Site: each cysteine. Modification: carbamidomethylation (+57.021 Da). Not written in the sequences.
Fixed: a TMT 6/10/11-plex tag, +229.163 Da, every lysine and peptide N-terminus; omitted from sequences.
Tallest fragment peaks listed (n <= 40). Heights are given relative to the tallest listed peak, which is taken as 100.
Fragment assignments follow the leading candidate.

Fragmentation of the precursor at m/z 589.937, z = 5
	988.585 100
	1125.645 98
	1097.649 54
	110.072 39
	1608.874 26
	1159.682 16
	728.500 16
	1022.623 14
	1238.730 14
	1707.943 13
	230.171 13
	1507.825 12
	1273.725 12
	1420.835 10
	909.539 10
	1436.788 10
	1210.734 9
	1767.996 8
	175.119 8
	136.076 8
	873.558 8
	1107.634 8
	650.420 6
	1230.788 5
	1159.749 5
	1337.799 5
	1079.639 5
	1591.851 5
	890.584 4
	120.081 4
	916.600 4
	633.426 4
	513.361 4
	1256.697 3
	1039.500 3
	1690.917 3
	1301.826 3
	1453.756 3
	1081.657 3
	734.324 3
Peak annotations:
| m/z | ion |
|---|---|
| 175.119 | y1 +R |
| 633.426 | y3 +TK |
| 909.539 | y5 +FE |
| 1022.623 | y6 +L |
| 1159.682 | y7 +H |
| 1273.725 | y8 +N |
| 1436.788 | y9 +Y |
| 1507.825 | y10 +A |
| 1608.874 | y11 +T |
| 1707.943 | y12 +V |
| 873.558 | b4 |
| 988.585 | b5 +D |
| 1125.645 | b6 +H |
| 1238.730 | b7 +L |
| 1337.799 | b8 +V |
| 1256.697 | y8-NH3 |
| 1591.851 | y11-NH3 |
| 1690.917 | y12-NH3 |
| 1107.634 | b6-H2O |
| 1420.835 | b9-H2O |
| 1097.649 | a6 |
| 1210.734 | a7 |
| 110.072 | immonium H |
| 120.081 | immonium F |
| 136.076 | immonium Y |
| 230.171 | cleaved tag |
Best match: TANKDHLVTAYNHLFETKR, probability 0.99
Formula: C124[13C]12H216N33[15N]3O36 | Cleavages seen: 13 of 18 | Protein's organism: Homo sapiens | Observed mass: 2944.649 Da | Residues the ladder does not order: T1-K4, F15-E16, T17-K18

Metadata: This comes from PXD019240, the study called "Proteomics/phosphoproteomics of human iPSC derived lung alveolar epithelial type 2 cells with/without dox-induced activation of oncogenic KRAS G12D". The sample originates from Homo sapiens. Recorded for this sample: strain: iPSC line with NKX2-1 GFP and SFTPC tdTomato reporters; material: iPSC-derived alveolar epithelial type 2 cells; genotype: doxycycline-inducible KRAS G12D in AAVS1; extract: whole proteome; tmt mix: doxycycline vs vehicle. For digestion, trypsin was used. MS instrument: Q Exactive HF-X. Where isotope peaks gave a fragment's charge, it was converted to its singly charged m/z.